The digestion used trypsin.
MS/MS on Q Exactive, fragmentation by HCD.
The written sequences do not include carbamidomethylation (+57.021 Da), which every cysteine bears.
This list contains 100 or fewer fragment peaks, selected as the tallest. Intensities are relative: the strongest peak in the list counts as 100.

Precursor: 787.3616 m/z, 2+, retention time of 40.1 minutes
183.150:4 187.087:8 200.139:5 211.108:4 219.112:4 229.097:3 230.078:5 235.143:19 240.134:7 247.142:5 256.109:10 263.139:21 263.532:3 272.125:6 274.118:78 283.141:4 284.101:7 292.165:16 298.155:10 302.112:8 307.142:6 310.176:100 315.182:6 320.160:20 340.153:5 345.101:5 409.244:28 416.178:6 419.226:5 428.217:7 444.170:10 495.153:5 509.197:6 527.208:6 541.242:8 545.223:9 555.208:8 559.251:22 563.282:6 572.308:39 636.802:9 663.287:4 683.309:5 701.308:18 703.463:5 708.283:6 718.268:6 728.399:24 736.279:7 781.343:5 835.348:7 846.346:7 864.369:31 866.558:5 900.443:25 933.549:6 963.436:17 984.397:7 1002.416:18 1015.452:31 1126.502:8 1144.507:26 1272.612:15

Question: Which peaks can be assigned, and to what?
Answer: 310.176 y2 +YK | 409.244 y3 +V | 572.308 y4 +Y | 728.399 y6 +GV | 900.443 y8 +GD | 1144.507 y10 +ED | 1272.612 y11 +K | 636.802 y11++ | 302.112 b2 +DW | 559.251 b4 +KE | 1002.416 b9 | 292.165 y2-H2O | 1126.502 y10-H2O | 284.101 b2-H2O | 541.242 b4-H2O | 984.397 b9-H2O | 274.118 a2 | 230.078 GDG internal | 235.143 VY-CO internal | 263.139 VY internal | 272.125 DGV internal | 315.182 WK internal | 320.160 GVY internal | 345.101 DGDG internal | 419.226 GVYV internal

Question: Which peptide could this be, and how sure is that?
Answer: DWKEDGDGVYVYK
ID confidence: high, 99%